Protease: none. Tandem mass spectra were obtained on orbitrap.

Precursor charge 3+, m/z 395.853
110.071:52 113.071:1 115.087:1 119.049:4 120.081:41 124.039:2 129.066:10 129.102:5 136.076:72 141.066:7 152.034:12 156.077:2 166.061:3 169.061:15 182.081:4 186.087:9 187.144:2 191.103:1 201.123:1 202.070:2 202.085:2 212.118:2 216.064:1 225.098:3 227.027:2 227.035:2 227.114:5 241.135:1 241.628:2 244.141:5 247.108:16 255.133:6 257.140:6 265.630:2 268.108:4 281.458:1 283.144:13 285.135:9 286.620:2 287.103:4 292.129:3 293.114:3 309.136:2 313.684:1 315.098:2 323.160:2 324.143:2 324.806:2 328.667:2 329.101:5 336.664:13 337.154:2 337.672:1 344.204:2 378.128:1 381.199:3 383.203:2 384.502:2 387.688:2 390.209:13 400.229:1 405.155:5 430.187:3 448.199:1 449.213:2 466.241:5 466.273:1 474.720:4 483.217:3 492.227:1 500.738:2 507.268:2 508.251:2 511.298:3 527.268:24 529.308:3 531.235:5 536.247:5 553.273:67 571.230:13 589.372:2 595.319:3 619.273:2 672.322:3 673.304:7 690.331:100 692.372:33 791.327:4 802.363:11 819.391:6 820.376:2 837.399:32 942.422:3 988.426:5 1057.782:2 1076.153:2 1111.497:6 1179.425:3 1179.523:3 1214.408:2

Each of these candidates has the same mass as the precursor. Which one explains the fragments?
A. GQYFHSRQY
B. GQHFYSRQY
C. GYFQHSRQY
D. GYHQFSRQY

Candidate A, GQYFHSRQY. Matched b and y ions: 7 for A, 5 for B, 4 for C and 3 for D.

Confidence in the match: secure, 99%
What each peak is:
- 110.071: imm H
- 120.081: imm F
- 136.076: imm Y
- 169.061: b2-17
- 182.081: y1
- 186.087: b2
- 225.098: int. HS
- 244.141: int. SR
- 257.140: int. FH-28
- 285.135: int. FH
- 292.129: y2-18
- 293.114: y2-17
- 336.664: y5-18^2
- 337.154: y5-17^2
- 381.199: int. HSR
- 448.199: int. YFH
- 449.213: y3-17
- 466.241: y3
- 492.227: y7-17^2
- 500.738: y7^2
- 536.247: y4-17
- 553.273: y4
- 672.322: y5-18
- 673.304: y5-17
- 690.331: y5
- 819.391: y6-18
- 820.376: y6-17
- 837.399: y6
- 1111.497: y8-17